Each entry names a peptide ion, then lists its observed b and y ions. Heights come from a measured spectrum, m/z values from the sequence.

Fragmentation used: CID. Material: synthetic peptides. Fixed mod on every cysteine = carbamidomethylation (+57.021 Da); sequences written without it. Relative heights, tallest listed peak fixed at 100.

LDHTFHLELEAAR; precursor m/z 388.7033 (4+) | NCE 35
159.100/6 [y3^2]
175.119/5 [y1]
246.156/18 [y2]
317.193/59 [y3]
331.831/7 [b8^3]
369.526/4 [b9^3]
412.540/59 [b10^3]
432.722/1 [b7^2]
436.219/3 [b11^3]
441.898/1 [y11^3]
446.236/4 [y4]
480.241/2 [y12^3]
497.243/29 [b8^2]
553.785/100 [b9^2]
618.306/39 [b10^2]
653.825/2 [b11^2]

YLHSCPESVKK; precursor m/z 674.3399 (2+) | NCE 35
275.208/6 [y2]
277.155/1 [b2]
414.214/23 [b3]
461.308/8 [y4]
467.737/1 [y8^2]
501.246/6 [b4]
536.266/100 [y9^2]
537.240/3 [b9^2]
592.808/8 [y10^2]
601.287/8 [b10^2]
661.276/10 [b5]
687.404/14 [y6]
847.434/15 [y7]
887.372/9 [b7]
934.466/55 [y8]
974.404/5 [b8]
1071.525/10 [y9]
1073.472/21 [b9]
1201.567/13 [b10]

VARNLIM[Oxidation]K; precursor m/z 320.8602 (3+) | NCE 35
171.113/2 [b2]
260.662/2 [y4^2]
277.674/4 [b5^2]
294.148/12 [y2]
334.216/2 [b6^2]
395.734/25 [y6^2]
407.232/13 [y3]
431.252/100 [y7^2]
441.257/2 [b4]
554.341/3 [b5]